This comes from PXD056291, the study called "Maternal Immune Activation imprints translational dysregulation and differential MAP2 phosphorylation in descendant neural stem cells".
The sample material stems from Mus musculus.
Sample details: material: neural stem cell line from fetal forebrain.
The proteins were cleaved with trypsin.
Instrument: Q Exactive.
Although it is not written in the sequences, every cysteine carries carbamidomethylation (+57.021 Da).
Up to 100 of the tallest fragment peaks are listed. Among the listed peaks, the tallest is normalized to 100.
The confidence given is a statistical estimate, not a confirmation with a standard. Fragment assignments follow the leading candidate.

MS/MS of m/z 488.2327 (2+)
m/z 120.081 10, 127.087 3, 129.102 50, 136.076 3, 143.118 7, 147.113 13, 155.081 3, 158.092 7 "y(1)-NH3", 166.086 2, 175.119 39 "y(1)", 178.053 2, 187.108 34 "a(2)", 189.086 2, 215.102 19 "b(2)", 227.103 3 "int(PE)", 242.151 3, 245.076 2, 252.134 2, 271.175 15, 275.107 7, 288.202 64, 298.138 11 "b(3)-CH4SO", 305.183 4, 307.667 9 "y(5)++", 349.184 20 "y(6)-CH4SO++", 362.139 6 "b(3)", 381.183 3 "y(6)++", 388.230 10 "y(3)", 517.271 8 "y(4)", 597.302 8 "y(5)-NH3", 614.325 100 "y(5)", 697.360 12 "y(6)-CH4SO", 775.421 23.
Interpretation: DVM(+15.99)PEVNR
Chance of being right: 99%
Molecular formula: C39H66N12O15S; Matched intensity: 57%; Bond coverage: 5 of 7; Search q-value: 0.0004